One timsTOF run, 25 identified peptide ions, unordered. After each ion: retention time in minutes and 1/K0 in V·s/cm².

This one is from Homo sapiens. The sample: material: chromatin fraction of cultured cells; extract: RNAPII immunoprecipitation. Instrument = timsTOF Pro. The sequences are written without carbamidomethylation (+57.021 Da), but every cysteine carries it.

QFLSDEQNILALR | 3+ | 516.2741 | 33.4 min | 0.801
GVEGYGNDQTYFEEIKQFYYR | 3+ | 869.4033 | 35.5 min | 0.965
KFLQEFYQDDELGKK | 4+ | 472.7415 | 23.2 min | 0.747
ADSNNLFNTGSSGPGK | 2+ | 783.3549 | 18.0 min | 0.982
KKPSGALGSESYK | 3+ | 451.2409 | 7.1 min | 0.727
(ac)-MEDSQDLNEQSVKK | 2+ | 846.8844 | 15.8 min | 1.075
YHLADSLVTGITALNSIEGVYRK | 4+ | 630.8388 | 40.2 min | 0.884
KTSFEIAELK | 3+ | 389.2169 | 21.1 min | 0.710
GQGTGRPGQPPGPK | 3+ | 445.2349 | 6.1 min | 0.768
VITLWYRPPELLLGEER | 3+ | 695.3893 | 39.4 min | 0.923
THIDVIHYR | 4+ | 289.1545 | 14.3 min | 0.661
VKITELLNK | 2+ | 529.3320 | 21.5 min | 0.852
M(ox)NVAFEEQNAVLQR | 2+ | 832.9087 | 22.4 min | 1.021
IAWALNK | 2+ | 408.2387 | 22.4 min | 0.743
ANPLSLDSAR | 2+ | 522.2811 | 18.7 min | 0.849
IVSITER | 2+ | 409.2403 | 14.0 min | 0.766
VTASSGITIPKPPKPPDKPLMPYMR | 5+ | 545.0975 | 27.0 min | 0.885
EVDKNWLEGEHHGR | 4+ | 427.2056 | 12.5 min | 0.720
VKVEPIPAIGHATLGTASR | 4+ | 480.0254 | 22.2 min | 0.809
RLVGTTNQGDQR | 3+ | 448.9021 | 6.5 min | 0.734
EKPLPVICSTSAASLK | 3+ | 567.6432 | 21.4 min | 0.797
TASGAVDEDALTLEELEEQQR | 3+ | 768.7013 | 31.4 min | 0.947
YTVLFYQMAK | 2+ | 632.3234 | 31.5 min | 0.907
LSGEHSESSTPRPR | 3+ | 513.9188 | 5.6 min | 0.804
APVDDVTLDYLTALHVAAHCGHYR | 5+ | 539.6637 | 33.5 min | 0.797